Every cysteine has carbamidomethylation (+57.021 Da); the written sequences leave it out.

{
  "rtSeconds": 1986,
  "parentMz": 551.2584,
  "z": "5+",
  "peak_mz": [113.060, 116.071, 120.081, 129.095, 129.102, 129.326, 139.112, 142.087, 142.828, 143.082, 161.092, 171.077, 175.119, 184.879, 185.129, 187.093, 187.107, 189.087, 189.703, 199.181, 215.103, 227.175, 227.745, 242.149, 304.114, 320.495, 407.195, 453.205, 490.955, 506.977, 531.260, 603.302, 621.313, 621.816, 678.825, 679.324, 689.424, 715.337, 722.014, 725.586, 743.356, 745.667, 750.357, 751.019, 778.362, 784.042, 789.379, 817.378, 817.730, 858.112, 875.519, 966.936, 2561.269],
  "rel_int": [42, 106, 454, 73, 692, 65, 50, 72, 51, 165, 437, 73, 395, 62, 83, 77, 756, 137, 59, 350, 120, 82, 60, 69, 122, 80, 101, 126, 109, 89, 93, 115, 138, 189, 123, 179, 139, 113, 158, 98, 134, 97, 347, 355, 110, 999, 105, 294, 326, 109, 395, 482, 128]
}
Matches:
1. TSDVTSTKGNEFEDYCLKRELLM[Oxidation] | probable
Mods: oxidation on M23
Theoretical neutral mass: 2751.2731 Da
Precursor error: -6.4 ppm
Intensity explained: 37%
Backbone bonds with an ion: 8 of 22
Source protein: Probable ATP-dependent RNA helicase DDX6 (DDX6, P26196)
Residues: 87-109
Organism: Homo sapiens
Observed mass: 2751.256 Da
Order taken from the database: T1-S2, S6-K8, G9-F12, Y15-M23
Ions assigned: 120.081 F immonium | 161.092 a2 | 171.077 b2-H2O | 189.087 b2 | 304.114 b3 | 621.313 y9²⁺ | 621.816 y9²⁺+i | 678.825 y10²⁺ | 679.324 y10²⁺+i | 743.356 y11²⁺ | 750.357 y18³⁺ | 784.042 y19³⁺ | 966.936 y15²⁺

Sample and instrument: The sample under study is from Homo sapiens. The data were collected using HCD fragmentation.